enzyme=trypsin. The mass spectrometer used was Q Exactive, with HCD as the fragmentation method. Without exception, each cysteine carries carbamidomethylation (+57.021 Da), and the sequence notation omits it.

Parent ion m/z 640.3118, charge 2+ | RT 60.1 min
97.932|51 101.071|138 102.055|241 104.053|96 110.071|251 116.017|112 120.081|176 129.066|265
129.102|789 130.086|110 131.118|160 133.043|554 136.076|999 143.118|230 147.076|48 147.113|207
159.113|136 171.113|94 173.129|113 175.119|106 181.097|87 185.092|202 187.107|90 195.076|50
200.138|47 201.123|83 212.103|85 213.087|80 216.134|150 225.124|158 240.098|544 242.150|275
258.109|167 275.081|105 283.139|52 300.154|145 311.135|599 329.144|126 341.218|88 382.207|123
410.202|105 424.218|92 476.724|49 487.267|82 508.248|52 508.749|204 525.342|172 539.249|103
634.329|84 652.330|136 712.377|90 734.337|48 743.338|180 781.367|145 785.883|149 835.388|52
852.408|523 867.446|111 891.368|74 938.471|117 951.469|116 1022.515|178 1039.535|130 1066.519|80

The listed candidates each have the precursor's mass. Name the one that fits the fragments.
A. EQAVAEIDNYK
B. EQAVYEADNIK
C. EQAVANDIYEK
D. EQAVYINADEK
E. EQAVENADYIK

Option: A; peptide: EQAVAEIDNYK.

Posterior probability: 99%
Annotation:
ion	m/z
Imm-Q	101.071
a1	102.055
y1-H2O	129.102
y1-NH3	130.086
Imm-Y	136.076
internal AV-CO	143.118
y1	147.113
internal AV	171.113
b2-H2O	240.098
internal AVA	242.150
b2	258.109
internal VAE	300.154
b3-H2O	311.135
b3	329.144
b4-H2O	410.202
y3	424.218
y4	539.249
y5	652.330
y6	781.367
y7-NH3	835.388
y7	852.408
y8	951.469
y9	1022.515